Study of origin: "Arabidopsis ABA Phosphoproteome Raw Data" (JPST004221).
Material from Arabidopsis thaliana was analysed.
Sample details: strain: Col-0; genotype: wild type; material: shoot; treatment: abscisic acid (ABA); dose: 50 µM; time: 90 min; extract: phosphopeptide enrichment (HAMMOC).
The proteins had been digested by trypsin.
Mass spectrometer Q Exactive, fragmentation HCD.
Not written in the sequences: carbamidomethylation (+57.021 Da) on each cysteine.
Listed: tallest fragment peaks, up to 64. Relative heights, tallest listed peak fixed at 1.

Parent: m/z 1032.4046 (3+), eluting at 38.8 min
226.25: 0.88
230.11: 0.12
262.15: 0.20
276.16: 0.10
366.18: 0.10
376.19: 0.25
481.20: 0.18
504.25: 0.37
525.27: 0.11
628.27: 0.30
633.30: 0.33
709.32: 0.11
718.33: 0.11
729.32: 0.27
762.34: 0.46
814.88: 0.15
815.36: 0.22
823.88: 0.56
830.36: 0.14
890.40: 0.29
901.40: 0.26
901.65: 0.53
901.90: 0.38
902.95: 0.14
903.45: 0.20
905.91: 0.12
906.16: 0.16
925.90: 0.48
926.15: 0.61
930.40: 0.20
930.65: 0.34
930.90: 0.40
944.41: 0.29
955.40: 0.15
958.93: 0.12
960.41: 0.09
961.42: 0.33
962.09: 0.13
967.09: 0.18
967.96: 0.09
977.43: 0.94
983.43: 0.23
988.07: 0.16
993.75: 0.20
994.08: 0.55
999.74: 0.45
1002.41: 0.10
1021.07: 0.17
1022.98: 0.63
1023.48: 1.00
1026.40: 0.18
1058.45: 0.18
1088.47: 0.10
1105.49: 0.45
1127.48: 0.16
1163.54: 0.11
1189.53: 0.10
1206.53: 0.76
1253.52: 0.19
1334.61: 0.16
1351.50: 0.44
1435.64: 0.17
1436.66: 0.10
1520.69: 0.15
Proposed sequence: LDHDFTTNNS(ph)GS(ph)PNTQTQSQEEQNSR
Est. probability: 99%
Modified residues: phosphorylation on S10 and phosphorylation on S12; Chemical formula: C116H181N39O57P2; Matched intensity: 44%; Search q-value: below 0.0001; Source protein: AT-hook motif nuclear-localized protein 15 (AHL15, Q9M2S3); Position in protein: 46-71; Observed mass: 3094.192 Da; Residues the ladder does not order: L1-H3, S10-S12, P13-N14, T15-Q16, S25-R26
Ions assigned: 230.11 is internal-TQ, 262.15 is y2, 366.18 is b3, 376.19 is y3, 481.20 is b4, 504.25 is y4, 628.27 is b5, 633.30 is y5, 709.32 is y12-H2O²⁺, 718.33 is y12²⁺, 729.32 is b6, 762.34 is y6, 815.36 is y14-NH3²⁺, 823.88 is y14²⁺, 830.36 is b7, 890.40 is y7, 944.41 is b8, 977.43 is y8, 999.74 is parent-H3PO4³⁺, 1026.40 is parent-H2O³⁺, 1058.45 is b9, 1105.49 is y9, 1127.48 is b10-H3PO4, 1206.53 is y10, 1351.50 is b12-H3PO4, 1435.64 is y12